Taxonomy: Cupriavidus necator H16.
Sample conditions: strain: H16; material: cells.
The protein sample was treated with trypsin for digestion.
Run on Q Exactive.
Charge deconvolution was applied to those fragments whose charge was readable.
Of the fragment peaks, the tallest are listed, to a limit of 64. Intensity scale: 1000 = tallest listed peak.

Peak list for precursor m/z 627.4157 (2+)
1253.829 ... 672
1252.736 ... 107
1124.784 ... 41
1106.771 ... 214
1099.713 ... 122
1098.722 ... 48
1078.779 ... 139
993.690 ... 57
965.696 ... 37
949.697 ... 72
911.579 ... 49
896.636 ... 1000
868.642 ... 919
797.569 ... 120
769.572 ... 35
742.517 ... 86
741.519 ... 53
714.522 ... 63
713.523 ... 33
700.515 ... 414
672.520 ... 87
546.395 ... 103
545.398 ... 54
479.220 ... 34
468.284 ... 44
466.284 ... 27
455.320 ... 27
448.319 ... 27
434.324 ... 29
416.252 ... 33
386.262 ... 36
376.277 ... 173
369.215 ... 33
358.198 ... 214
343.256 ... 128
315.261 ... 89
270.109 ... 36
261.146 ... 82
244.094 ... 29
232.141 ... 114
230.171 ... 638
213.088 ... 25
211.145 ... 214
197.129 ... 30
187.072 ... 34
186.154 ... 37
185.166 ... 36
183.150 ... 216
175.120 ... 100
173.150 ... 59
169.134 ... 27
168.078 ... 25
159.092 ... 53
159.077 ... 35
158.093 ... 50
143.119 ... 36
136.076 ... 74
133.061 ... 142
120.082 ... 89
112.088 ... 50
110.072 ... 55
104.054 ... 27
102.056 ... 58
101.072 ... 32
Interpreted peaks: y2 at 261.146 | y3 at 358.198 | y6 at 911.579 | b1 at 343.256 | b2 at 700.515 | b3 at 797.569 | b4 at 896.636 | b5 at 993.690 | b6 at 1106.771 | a1 at 315.261 | a2 at 672.520 | a3 at 769.572 | a4 at 868.642 | a5 at 965.696 | a6 at 1078.779 | precursor at 1253.829 | imm(E) at 102.056 | whole tag at 230.171
Candidate: (tmt)-IK(tmt)PVPLE
Confidence: probable, 95%
Mods: a TMT 6/10/11-plex tag on the N-terminus and a TMT 6/10/11-plex tag on K2
Molecular formula: C54[13C]8H106N10[15N]2O14
Explained intensity: 63%
Backbone bonds with an ion: 6 of 6
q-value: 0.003
From protein: Fructose-bisphosphate aldolase, chromosomal (cbbAC, Q59100)
Position in protein: 332-338
Measured neutral mass: 1252.817 Da
Termini: one end was not made by the enzyme